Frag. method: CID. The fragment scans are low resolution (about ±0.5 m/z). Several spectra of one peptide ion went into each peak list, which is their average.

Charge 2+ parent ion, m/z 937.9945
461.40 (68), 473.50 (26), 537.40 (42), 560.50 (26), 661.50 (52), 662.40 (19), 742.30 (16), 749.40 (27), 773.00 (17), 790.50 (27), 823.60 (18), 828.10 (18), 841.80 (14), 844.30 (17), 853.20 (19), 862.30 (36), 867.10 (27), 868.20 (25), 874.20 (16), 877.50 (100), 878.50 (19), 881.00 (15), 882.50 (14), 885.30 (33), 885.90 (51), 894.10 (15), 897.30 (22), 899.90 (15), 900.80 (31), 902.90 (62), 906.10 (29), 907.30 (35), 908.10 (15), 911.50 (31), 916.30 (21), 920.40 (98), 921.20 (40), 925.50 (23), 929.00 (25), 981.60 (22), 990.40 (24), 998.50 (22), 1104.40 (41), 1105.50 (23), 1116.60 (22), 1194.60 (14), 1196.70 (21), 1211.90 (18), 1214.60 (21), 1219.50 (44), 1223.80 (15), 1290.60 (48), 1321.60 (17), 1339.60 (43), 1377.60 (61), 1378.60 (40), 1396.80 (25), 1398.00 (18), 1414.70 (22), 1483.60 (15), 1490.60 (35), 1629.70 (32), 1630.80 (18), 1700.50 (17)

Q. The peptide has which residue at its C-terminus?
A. R, that is, arginine.

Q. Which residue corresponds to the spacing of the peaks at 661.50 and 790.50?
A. Observed 129.00, residue mass 129.04, matched to glutamate (E).

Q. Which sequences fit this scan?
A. ITGLLSADNLSETVSQAR
Conf.: 99%

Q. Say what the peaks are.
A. {"y4": 461.40, "y5": 560.50, "y6": 661.50, "y7": 790.50, "y8": 877.50, "y9": 990.40, "y10": 1104.40, "y11": 1219.50, "y12": 1290.60, "y13": 1377.60, "y14": 1490.60, "b9": 885.30, "b10": 998.50, "b12": 1214.60, "b14": 1414.70, "b16": 1629.70, "b10-NH3": 981.60, "b12-H2O": 1196.70, "b14-H2O": 1396.80, "b15-H2O": 1483.60, "prec-H2O^2": 929.00, "y6 13C": 662.40, "y8 13C": 878.50, "y10 13C": 1105.50, "y13 13C": 1378.60, "b14-H2O 13C": 1398.00, "b16 13C": 1630.80}

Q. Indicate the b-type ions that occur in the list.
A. b9, b10, b12, b14 and b16.

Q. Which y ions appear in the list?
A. y4, y5, y6, y7, y8, y9, y10, y11, y12, y13 and y14.